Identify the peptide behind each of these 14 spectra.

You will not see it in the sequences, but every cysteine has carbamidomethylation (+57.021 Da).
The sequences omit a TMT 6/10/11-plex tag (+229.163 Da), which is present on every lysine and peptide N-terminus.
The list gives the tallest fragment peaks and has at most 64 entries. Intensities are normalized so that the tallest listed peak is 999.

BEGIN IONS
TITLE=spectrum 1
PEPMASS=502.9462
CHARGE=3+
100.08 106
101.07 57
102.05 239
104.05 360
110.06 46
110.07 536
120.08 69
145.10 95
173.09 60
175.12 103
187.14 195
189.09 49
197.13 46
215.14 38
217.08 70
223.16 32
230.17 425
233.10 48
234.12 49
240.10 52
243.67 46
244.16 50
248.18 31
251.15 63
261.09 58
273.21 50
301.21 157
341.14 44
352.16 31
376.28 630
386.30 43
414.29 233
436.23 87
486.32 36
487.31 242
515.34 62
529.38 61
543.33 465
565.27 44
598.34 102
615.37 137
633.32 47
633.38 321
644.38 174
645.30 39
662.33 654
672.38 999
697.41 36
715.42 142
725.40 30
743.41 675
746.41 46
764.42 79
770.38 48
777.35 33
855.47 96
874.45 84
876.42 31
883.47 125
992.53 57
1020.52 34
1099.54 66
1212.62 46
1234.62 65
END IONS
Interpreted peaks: 376.28 = y1, 633.38 = y3, 764.42 = y4, 301.21 = b1, 414.29 = b2, 543.33 = b3, 672.38 = b4, 743.41 = b5, 874.45 = b6, 486.32 = y2-H2O, 487.31 = y2-NH3, 244.16 = y2-NH3^2, 615.37 = y3-H2O, 746.41 = y4-H2O, 725.40 = b5-H2O, 273.21 = a1, 386.30 = a2, 515.34 = a3, 644.38 = a4, 715.42 = a5, 233.10 = int ME-CO, 261.09 = int ME, 101.07 = imm(Q), 102.05 = imm(E), 104.05 = imm(M), 230.17 = whole tag
Assignment: ALEEAMEQK
Estimated probability: 99%
Formula: C59[13C]8H113N13[15N]2O21S | Calculated monoisotopic mass: 1505.8165 Da

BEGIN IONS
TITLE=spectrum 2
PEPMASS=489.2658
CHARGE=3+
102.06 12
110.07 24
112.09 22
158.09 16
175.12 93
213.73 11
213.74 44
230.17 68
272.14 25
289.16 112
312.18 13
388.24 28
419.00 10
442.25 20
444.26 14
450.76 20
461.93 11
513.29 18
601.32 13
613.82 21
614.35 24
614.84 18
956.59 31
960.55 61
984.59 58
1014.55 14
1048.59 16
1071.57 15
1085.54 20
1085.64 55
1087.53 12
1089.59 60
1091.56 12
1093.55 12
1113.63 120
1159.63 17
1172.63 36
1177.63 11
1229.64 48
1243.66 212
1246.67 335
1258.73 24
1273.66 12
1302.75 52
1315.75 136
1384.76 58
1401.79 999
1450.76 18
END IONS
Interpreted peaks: 175.12 = y1, 289.16 = y2, 388.24 = y4^2, 960.55 = y6, 1089.59 = y7, 1048.59 = b5, 1177.63 = b6, 158.09 = y1-NH3, 272.14 = y2-NH3, 1071.57 = y7-H2O, 442.25 = b2-CH4SO, 513.29 = b3-CH4SO, 984.59 = b5-CH4SO, 1113.63 = b6-CH4SO, 1159.63 = b6-H2O, 1273.66 = b7-H2O, 102.06 = imm(E), 112.09 = imm(R-NH3), 230.17 = whole tag
Assignment: M[Oxidation]EANKENR
Estimated probability: 99%
Formula: C54[13C]8H106N16[15N]2O20S | Calculated monoisotopic mass: 1464.7761 Da

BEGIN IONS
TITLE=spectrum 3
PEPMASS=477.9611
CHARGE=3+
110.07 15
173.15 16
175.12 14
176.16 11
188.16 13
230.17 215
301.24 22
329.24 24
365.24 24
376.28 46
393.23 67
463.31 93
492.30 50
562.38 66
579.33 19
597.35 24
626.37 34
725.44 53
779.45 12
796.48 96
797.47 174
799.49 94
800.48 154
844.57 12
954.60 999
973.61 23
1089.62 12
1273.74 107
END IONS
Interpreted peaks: 175.12 = y1, 1089.62 = y8, 844.57 = b4, 973.61 = b5, 230.17 = whole tag
Assignment: LSGKEINGR
Estimated probability: 90%
Formula: C56[13C]8H112N16[15N]2O18 | Calculated monoisotopic mass: 1430.8611 Da

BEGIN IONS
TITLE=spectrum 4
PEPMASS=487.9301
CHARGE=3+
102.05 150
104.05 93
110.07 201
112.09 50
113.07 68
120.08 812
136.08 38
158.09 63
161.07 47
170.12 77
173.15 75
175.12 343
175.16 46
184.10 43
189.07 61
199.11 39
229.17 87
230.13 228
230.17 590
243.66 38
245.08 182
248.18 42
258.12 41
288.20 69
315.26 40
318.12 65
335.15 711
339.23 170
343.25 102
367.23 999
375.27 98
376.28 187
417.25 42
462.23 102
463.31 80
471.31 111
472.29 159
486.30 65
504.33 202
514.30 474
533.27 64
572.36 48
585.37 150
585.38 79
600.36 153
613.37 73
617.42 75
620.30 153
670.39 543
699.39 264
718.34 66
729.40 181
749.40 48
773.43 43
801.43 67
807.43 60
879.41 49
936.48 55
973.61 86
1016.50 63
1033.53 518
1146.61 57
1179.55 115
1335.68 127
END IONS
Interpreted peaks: 175.12 = y1, 462.23 = y4, 533.27 = y5, 620.30 = y6, 343.25 = b1, 471.31 = b2, 600.36 = b3, 729.40 = b4, 158.09 = y1-NH3, 315.26 = a1, 572.36 = a3, 102.05 = imm(E), 112.09 = imm(R-NH3), 230.17 = whole tag
Assignment: LQEELSAATDR
Estimated probability: 90%
Formula: C58[13C]4H105N16[15N]O23 | Calculated monoisotopic mass: 1460.7674 Da

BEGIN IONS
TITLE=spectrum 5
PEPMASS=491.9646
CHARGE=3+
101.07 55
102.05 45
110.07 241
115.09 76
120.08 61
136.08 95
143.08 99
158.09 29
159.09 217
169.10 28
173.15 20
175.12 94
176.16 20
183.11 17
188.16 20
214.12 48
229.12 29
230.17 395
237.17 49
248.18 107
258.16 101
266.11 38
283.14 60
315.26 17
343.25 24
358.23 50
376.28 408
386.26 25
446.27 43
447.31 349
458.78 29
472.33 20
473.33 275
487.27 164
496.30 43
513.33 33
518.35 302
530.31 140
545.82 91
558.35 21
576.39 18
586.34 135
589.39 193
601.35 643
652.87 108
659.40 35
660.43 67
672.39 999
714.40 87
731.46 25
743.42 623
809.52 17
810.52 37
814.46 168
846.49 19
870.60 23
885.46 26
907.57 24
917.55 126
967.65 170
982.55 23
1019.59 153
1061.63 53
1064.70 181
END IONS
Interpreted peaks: 376.28 = y1, 447.31 = y2, 518.35 = y3, 589.39 = y4, 660.43 = y5, 731.46 = y6, 530.31 = b4, 601.35 = b5, 672.39 = b6, 743.42 = b7, 814.46 = b8, 115.09 = int AA-CO, 143.08 = int AA, 214.12 = int AAA, 230.17 = whole tag
Assignment: GTAAAAAAAAAAK
Estimated probability: 98%
Formula: C58[13C]8H114N16[15N]2O19 | Calculated monoisotopic mass: 1472.8717 Da

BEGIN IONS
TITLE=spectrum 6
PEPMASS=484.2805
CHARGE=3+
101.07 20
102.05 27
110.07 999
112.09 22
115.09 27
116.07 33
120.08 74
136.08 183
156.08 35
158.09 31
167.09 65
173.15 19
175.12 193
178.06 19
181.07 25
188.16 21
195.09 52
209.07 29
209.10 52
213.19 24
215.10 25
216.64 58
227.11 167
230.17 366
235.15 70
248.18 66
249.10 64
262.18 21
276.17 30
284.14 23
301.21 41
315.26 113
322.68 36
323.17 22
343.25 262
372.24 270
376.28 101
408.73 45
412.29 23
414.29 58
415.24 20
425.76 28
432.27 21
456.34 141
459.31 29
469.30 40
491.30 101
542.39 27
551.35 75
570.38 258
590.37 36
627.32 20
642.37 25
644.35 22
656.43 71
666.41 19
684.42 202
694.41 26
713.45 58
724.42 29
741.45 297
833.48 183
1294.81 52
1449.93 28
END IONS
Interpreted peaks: 175.12 = y1, 432.27 = y3, 216.64 = y3^2, 644.35 = y5, 322.68 = y5^2, 301.21 = b1, 372.24 = b2, 469.30 = b3, 694.41 = b5, 158.09 = y1-NH3, 415.24 = y3-NH3, 627.32 = y5-NH3, 666.41 = a5, 101.07 = imm(Q), 112.09 = imm(R-NH3), 230.17 = whole tag
Assignment: AAPPQIPDTRR
Estimated probability: 90%
Formula: C60[13C]4H108N19[15N]O18 | Calculated monoisotopic mass: 1449.8255 Da

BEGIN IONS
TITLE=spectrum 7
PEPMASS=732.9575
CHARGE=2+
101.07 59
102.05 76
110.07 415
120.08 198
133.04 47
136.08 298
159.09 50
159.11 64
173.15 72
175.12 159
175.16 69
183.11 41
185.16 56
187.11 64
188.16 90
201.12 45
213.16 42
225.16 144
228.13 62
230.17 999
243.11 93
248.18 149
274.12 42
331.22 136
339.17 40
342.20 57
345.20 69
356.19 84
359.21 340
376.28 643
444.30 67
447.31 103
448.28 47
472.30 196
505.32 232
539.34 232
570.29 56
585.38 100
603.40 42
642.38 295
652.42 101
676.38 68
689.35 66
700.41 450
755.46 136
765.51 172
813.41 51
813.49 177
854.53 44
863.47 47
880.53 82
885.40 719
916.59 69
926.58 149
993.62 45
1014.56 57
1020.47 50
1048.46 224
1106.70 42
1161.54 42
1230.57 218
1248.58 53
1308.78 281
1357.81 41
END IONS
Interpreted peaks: 376.28 = y1, 539.34 = y2, 652.42 = y3, 765.51 = y4, 880.53 = y5, 993.62 = y6, 1106.70 = y7, 359.21 = b1, 472.30 = b2, 585.38 = b3, 700.41 = b4, 813.49 = b5, 926.58 = b6, 331.22 = a1, 444.30 = a2, 342.20 = int LLD, 102.05 = imm(E), 136.08 = imm(Y), 230.17 = whole tag
Assignment: ELLDLLYK
Estimated probability: 99%
Formula: C64[13C]8H119N11[15N]2O18 | Calculated monoisotopic mass: 1463.9005 Da

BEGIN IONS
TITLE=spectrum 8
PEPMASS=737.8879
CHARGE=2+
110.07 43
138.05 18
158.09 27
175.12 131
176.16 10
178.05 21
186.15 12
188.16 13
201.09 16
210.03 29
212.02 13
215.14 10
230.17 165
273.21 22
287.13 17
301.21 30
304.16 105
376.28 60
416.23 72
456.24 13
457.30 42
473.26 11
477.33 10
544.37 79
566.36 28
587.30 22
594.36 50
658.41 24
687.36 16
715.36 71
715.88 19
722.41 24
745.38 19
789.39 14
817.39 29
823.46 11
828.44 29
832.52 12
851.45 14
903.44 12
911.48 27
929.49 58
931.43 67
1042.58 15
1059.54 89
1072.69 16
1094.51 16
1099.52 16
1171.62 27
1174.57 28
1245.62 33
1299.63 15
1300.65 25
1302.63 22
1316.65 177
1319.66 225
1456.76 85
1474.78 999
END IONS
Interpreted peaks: 175.12 = y1, 304.16 = y2, 1059.54 = y9, 1174.57 = y10, 301.21 = b1, 416.23 = b2, 473.26 = b3, 587.30 = b4, 715.36 = b5, 828.44 = b6, 929.49 = b7, 1042.58 = b8, 1171.62 = b9, 1300.65 = b10, 158.09 = y1-NH3, 287.13 = y2-NH3, 911.48 = b7-H2O, 273.21 = a1, 687.36 = a5, 230.17 = whole tag
Assignment: ADGNQLTLEER
Estimated probability: 99%
Formula: C58[13C]4H104N17[15N]O23 | Calculated monoisotopic mass: 1473.7626 Da

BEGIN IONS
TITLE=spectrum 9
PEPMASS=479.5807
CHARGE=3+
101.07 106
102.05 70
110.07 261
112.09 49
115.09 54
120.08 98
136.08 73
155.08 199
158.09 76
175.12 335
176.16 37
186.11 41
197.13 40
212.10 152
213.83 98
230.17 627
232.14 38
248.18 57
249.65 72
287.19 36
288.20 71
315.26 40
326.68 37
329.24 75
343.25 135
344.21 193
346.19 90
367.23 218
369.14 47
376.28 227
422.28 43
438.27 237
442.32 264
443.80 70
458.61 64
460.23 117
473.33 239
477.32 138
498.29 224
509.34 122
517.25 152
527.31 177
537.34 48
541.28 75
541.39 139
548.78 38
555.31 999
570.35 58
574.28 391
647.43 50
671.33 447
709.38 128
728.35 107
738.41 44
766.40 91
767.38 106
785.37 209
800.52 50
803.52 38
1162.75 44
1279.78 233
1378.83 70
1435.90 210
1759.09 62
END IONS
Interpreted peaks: 175.12 = y1, 232.14 = y2, 460.23 = y4, 517.25 = y5, 574.28 = y6, 671.33 = y7, 728.35 = y8, 785.37 = y9, 287.19 = b1, 344.21 = b2, 498.29 = b4, 555.31 = b5, 709.38 = b7, 766.40 = b8, 158.09 = y1-NH3, 527.31 = a5, 738.41 = a8, 212.10 = int GPG, 112.09 = imm(R-NH3), 230.17 = whole tag
Assignment: GGPGGPGGPGGPMGR
Estimated probability: 99%
Formula: C57[13C]4H98N19[15N]O18S | Calculated monoisotopic mass: 1435.7193 Da

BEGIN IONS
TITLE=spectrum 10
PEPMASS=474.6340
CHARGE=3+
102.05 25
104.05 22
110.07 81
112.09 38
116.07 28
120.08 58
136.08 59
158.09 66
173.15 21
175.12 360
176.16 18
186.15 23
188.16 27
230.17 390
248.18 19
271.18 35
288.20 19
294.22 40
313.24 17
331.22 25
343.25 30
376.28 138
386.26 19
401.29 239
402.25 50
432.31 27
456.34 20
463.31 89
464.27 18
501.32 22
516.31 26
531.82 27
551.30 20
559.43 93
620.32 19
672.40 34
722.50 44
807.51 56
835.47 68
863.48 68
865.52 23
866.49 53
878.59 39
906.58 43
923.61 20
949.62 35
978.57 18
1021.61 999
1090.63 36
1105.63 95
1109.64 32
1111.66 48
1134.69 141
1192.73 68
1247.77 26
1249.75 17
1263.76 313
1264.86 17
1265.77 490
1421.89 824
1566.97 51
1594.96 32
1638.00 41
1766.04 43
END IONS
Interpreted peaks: 175.12 = y1, 288.20 = y2, 401.29 = y3, 516.31 = y4, 672.40 = y6, 835.47 = y7, 294.22 = b1^2, 807.51 = b3, 906.58 = b4, 1021.61 = b5, 1134.69 = b6, 1247.77 = b7, 158.09 = y1-NH3, 271.18 = y2-NH3, 559.43 = a1, 722.50 = a2, 878.59 = a4, 1421.89 = precursor, 112.09 = imm(R-NH3), 136.08 = imm(Y), 230.17 = whole tag
Assignment: KYGVDLIR
Estimated probability: 99%
Formula: C60[13C]8H114N14[15N]2O16 | Calculated monoisotopic mass: 1420.8808 Da

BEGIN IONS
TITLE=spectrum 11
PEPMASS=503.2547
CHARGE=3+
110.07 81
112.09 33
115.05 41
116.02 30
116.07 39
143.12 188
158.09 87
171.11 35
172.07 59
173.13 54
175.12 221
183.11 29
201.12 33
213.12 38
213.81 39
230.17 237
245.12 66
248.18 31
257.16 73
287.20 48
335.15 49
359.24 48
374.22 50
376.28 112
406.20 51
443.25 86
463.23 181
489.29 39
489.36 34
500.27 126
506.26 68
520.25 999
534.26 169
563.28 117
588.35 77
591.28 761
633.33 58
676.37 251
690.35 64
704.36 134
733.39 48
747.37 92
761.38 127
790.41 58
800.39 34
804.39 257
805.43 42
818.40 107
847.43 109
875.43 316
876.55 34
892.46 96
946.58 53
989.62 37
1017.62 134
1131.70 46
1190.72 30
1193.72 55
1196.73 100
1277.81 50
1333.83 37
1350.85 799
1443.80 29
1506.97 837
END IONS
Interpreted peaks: 175.12 = y1, 406.20 = y4, 463.23 = y5, 520.25 = y6, 633.33 = y7, 690.35 = y8, 747.37 = y9, 804.39 = y10, 374.22 = b2, 534.26 = b3, 591.28 = b4, 704.36 = b5, 761.38 = b6, 818.40 = b7, 875.43 = b8, 158.09 = y1-NH3, 245.12 = y2-NH3, 800.39 = b7-H2O, 506.26 = a3, 563.28 = a4, 676.37 = a5, 733.39 = a6, 790.41 = a7, 847.43 = a8, 115.05 = int GG, 143.12 = int GI-CO, 171.11 = int GI, 172.07 = int GGG, 112.09 = imm(R-NH3), 230.17 = whole tag
Assignment: GSCGIGGGIGGGSSR
Estimated probability: 99%
Formula: C56[13C]4H103N20[15N]O22S | Calculated monoisotopic mass: 1506.7412 Da

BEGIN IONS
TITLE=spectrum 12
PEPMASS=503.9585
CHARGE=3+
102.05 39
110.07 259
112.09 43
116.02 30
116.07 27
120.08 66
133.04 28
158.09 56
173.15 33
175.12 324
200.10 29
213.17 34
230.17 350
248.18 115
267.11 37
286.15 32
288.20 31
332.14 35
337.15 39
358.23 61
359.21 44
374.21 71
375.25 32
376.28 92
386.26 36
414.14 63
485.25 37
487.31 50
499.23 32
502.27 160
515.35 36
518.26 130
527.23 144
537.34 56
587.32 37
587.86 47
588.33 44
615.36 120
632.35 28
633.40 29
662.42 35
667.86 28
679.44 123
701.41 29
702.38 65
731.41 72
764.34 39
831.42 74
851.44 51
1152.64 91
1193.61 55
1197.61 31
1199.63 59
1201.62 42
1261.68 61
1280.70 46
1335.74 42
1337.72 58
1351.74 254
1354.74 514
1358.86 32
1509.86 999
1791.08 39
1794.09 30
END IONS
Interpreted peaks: 175.12 = y1, 679.44 = y3, 1152.64 = y7, 358.23 = b1, 518.26 = b2, 702.38 = b4, 831.42 = b5, 1335.74 = b7, 158.09 = y1-NH3, 515.35 = y2-NH3, 662.42 = y3-NH3, 1509.86 = precursor, 102.05 = imm(E), 112.09 = imm(R-NH3), 120.08 = imm(F), 133.04 = imm(C(cam)), 230.17 = whole tag
Assignment: QCLAEFKR
Estimated probability: 98%
Formula: C61[13C]8H114N16[15N]2O17S | Calculated monoisotopic mass: 1508.8539 Da

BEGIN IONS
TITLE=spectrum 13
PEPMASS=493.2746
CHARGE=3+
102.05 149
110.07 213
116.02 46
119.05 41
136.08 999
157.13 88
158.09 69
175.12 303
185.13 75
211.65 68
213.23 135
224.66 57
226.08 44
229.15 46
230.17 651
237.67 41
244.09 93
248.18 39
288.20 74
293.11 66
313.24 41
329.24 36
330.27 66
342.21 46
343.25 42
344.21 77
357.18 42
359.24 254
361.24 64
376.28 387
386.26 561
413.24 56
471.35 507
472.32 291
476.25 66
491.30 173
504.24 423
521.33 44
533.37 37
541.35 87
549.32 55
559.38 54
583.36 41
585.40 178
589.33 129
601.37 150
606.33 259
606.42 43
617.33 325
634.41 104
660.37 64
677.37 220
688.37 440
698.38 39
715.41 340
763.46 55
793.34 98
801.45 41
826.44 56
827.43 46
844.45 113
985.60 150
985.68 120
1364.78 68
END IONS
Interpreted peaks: 376.28 = y1, 491.30 = y2, 606.33 = y3, 677.37 = y4, 344.21 = b1, 504.24 = b2, 617.33 = b3, 688.37 = b4, 801.45 = b5, 476.25 = a2, 589.33 = a3, 660.37 = a4, 230.17 = whole tag
Assignment: NCLALADDK
Estimated probability: 99%
Formula: C57[13C]8H110N14[15N]2O20S | Calculated monoisotopic mass: 1476.8012 Da

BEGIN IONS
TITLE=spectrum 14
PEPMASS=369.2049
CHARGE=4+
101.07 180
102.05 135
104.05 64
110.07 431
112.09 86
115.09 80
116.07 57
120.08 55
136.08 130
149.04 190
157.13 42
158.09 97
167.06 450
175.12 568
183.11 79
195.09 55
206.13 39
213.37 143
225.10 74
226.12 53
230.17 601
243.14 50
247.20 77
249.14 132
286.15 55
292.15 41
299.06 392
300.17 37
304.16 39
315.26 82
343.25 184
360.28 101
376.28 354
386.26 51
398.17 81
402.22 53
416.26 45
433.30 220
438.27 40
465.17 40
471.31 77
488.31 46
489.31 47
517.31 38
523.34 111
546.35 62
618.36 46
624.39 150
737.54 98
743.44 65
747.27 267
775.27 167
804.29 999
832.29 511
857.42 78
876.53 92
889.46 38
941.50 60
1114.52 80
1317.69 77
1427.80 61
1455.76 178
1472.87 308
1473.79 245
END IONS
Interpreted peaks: 175.12 = y1, 206.13 = y4^3, 249.14 = y5^3, 292.15 = y6^3, 343.25 = b1, 471.31 = b2, 158.09 = y1-NH3, 300.17 = y4-NH3^2, 857.42 = y6-NH3, 1114.52 = y8-NH3, 315.26 = a1, 1473.79 = precursor, 101.07 = imm(Q), 102.05 = imm(E), 112.09 = imm(R-NH3), 230.17 = whole tag
Assignment: LQEEERERR
Estimated probability: 90%
Formula: C57[13C]4H105N20[15N]O21 | Calculated monoisotopic mass: 1472.7898 Da

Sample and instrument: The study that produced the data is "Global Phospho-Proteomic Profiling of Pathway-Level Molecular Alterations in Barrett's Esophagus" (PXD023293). The sample is from Homo sapiens. Digestion: trypsin. The instrument in this experiment was Q Exactive HF-X. The software merged each recognised isotope cluster into one peak at charge 1.